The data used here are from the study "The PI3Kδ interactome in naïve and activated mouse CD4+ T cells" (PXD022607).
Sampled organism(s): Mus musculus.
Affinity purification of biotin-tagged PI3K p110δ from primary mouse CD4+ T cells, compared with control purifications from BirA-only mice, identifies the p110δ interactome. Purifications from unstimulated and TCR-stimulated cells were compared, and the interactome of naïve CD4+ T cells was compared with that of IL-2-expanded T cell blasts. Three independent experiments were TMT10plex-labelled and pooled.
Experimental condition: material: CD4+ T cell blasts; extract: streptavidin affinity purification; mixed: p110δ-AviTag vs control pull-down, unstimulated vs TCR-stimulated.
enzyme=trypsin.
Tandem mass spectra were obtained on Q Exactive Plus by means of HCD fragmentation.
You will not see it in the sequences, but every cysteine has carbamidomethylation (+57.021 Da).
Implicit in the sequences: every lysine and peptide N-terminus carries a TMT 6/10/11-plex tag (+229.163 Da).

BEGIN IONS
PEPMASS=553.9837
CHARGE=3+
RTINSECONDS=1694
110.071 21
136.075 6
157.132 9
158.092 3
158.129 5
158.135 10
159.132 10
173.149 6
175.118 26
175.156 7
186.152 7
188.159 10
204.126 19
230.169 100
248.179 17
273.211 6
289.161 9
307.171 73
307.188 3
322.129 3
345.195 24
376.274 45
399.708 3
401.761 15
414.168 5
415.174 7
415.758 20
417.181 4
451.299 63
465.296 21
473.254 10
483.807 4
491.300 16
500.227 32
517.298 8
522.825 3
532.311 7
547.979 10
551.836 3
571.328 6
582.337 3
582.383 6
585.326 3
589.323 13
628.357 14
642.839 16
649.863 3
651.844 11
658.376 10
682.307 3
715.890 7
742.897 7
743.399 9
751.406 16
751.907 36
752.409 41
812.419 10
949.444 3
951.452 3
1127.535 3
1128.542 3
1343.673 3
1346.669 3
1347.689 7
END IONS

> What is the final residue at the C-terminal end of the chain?
K = lysine.

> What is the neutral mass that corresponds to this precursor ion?
The value is 1658.929 Da, the product of (m/z − 1.00728) and 3.

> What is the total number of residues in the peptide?
The peptide has 7 residues.

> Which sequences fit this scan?
1. DQKW[Oxidation]HDK: 0.90

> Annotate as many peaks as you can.
110.071 is imm H, 230.169 is tag ion, 345.195 is b1, 376.274 is y1, 415.758 is b3(2+), 473.254 is b2, 491.300 is y2, 547.979 is precursor-H2O(3+), 585.326 is b5(2+), 628.357 is y3, 642.839 is b6(2+), 649.863 is y6-NH3(2+), 658.376 is y6(2+), 812.419 is y4-H2O